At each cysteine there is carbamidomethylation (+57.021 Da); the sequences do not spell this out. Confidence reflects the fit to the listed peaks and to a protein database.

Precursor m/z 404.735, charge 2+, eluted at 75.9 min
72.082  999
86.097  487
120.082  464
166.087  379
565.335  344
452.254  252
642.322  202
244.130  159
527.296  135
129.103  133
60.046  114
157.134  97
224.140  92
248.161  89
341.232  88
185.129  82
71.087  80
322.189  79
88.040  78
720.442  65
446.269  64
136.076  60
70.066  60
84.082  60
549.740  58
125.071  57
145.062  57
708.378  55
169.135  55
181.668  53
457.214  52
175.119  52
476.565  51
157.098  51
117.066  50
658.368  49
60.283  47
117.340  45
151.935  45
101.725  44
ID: SGVIGFTK
Confidence: 90%
Molecular formula: C37H61N9O11
Backbone bonds with an ion: 4 of 7
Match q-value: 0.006
Order not fixed by the main ion series: S1-G2, G5-F6, T7-K8
Ion assignments: 60.05 = a(1); 72.08 = V immonium; 84.08 = K-17 immonium; 86.10 = L/I immonium; 117.07 = a(2); 120.08 = F immonium; 129.10 = y(1)-18; 145.06 = b(2); 157.10 = GV internal; 244.13 = b(3); 248.16 = y(2); 452.25 = y(4); 565.34 = y(5)

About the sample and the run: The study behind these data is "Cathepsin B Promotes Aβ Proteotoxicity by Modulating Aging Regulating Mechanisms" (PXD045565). The sample was obtained from Caenorhabditis elegans. The sample was digested using trypsin. The instrument was Q Exactive, and the fragmentation method was HCD.